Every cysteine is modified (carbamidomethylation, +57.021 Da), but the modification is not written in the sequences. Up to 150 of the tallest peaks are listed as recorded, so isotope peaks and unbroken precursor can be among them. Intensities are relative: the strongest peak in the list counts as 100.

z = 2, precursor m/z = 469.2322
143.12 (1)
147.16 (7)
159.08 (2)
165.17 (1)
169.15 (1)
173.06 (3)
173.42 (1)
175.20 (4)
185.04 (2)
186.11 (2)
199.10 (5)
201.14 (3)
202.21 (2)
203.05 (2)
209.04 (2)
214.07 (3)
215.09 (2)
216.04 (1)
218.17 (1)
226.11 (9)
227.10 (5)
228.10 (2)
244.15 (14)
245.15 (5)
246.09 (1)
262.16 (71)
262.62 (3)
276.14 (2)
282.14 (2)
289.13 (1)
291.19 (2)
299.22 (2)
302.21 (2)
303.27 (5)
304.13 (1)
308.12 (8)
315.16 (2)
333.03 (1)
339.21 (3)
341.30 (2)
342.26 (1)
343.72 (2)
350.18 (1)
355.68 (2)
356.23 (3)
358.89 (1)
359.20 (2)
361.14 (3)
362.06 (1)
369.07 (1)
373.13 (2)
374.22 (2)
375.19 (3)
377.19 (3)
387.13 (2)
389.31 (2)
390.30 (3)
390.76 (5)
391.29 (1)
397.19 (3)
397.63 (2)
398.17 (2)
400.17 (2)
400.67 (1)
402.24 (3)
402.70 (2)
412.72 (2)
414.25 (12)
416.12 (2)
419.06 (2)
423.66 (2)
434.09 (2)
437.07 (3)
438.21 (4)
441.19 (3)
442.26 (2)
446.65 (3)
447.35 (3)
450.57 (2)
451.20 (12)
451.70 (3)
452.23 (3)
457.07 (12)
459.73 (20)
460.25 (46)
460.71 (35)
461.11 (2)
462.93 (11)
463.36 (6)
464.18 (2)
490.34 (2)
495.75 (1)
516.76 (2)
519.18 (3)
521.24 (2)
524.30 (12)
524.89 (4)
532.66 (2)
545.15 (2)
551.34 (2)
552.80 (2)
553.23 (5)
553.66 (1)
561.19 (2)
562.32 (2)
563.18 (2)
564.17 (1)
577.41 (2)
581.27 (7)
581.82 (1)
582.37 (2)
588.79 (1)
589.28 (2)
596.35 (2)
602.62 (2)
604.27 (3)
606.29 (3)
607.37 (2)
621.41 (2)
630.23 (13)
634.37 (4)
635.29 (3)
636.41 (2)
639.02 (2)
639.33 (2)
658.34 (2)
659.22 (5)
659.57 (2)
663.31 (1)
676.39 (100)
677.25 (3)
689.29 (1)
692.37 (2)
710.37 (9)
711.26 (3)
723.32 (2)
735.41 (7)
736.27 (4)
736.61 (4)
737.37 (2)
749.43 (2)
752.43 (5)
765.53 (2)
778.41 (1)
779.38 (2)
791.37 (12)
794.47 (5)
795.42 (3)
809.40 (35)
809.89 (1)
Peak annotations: y1 +K (147.16), y2 +D (262.16), y3 +D (377.19), y4 +F (524.30), y5 +D (639.33), y6 +I (752.43), y7 +G (809.40), b3 +KGI (299.22), b4 +D (414.25), b6 +FD (676.39), b7 +D (791.37), y2-H2O (244.15), b3-NH3 (282.14), b4-NH3 (397.19), p-H2O(2+) (460.25), b6 iso1 (677.25)
Match: KGIDFDDK
Chance of being right: 0.99
Other contenders: none close
PTMs: none | Calculated mass: 936.4553 Da | Source protein: Glycerol-3-phosphate dehydrogenase [NAD(+)] (AB1Y20_005393, A0AB34J407) | Location: 139-146 | Peptide ends: one end was not made by the enzyme

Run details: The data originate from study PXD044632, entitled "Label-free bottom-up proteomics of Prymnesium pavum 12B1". Species of origin: Prymnesium parvum. Enzyme: trypsin. The fragmentation method was CID, and the measurements were made on Orbitrap Fusion. MS2 resolution: low (0.5 m/z tolerance).